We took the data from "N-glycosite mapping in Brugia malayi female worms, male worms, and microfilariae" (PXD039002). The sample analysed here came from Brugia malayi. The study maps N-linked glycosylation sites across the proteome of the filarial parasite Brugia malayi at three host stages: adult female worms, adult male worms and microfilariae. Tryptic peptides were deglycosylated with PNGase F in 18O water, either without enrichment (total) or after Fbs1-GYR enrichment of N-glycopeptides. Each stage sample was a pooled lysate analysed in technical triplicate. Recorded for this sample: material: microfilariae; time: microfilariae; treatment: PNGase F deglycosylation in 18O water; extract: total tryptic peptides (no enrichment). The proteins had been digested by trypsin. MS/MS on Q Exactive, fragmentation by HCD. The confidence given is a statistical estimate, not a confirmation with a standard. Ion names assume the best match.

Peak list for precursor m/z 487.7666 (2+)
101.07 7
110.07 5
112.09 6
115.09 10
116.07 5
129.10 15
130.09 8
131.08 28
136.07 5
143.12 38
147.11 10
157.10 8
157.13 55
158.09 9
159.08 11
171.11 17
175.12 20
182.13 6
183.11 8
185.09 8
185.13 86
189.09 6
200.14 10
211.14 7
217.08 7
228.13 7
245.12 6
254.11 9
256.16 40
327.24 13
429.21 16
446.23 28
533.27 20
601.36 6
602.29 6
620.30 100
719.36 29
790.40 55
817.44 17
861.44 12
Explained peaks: y6 at 620.30, b2 at 185.13, y8 at 790.40, a2 at 157.13, b3 at 256.16, int(AV-CO) at 143.12, y7 at 719.36, y4 at 446.23, y5 at 533.27, y1 at 175.12, int(AV) at 171.11, y4-NH3 at 429.21, y9 at 861.44, y1-NH3 at 158.09, int(SP) at 185.09, int(SP-CO) at 157.10, y6-H2O at 602.29, immonium R-NH3 at 112.09, y2-NH3 at 245.12
ID: LAAVSSPSSR
Posterior probability: 0.99
Modified residues: none | Molecular formula: C40H71N13O15 | Precursor error: -0.6 ppm | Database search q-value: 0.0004 | Protein match: Bm8921 (Bm8921, A0A0J9XNK3) | Position in protein: 123-132 | Observed mass: 973.519 Da | Order not fixed by the main ion series: P7-S9